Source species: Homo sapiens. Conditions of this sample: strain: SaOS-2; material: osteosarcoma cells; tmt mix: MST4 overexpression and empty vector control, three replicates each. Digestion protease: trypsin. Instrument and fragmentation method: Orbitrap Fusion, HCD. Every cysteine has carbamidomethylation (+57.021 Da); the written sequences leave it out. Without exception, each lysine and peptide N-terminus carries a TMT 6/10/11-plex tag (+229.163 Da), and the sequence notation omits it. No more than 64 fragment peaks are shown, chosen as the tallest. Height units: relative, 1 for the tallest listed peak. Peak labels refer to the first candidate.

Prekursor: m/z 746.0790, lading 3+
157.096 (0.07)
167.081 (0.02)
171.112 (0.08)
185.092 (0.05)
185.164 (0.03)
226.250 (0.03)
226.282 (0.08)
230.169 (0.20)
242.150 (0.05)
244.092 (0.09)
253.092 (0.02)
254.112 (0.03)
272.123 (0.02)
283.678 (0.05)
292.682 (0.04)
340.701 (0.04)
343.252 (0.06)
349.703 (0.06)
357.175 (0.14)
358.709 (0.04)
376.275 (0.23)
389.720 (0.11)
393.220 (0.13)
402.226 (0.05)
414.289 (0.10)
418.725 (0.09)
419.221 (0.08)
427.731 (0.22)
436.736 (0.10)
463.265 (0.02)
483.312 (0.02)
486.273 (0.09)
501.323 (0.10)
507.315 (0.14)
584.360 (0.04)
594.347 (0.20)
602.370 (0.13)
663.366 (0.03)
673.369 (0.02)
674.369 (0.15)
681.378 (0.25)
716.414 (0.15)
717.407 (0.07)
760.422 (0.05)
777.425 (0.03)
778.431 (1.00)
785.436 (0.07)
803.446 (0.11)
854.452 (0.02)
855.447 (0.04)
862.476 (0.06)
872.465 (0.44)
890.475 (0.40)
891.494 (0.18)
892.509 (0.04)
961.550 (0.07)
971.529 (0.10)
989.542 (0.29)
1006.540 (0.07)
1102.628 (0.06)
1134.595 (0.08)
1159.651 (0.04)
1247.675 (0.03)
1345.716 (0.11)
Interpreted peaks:
m/z 376.275: y1+
m/z 507.315: y2+
m/z 594.347: y3+
m/z 681.378: y4+
m/z 778.431: y5+
m/z 389.720: y5++
m/z 1006.540: y7+
m/z 1134.595: y9+
m/z 1247.675: y10+
m/z 343.252: b1+
m/z 414.289: b2+
m/z 501.323: b3+
m/z 602.370: b4+
m/z 716.414: b5+
m/z 803.446: b6+
m/z 890.475: b7+
m/z 989.542: b8+
m/z 1102.628: b9+
m/z 1159.651: b10+
m/z 1345.716: b12+
m/z 663.366: y4-H2O+
m/z 760.422: y5-H2O+
m/z 483.312: b3-H2O+
m/z 584.360: b4-H2O+
m/z 785.436: b6-H2O+
m/z 872.465: b7-H2O+
m/z 971.529: b8-H2O+
m/z 862.476: a7+
m/z 961.550: a8+
m/z 157.096: internal-PS-CO
m/z 167.081: internal-PS-H2O
m/z 171.112: internal-LG
m/z 185.092: internal-PS
m/z 242.150: internal-LGA
m/z 244.092: internal-GAD
m/z 254.112: internal-PSS-H2O
m/z 272.123: internal-PSS
m/z 357.175: internal-LGAD
m/z 230.169: whole tag
Sequences that fit:
#1 LASTNSSVLGADLPSSMK [firm]
Elemental formula: C90[13C]8H168N22[15N]2O32S
Precursor mass error: -1.5 ppm
Share of listed intensity explained: 75%
Bonds covered: 17 of 17
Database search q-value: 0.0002
Species: Homo sapiens
Precursor neutral mass: 2235.215 Da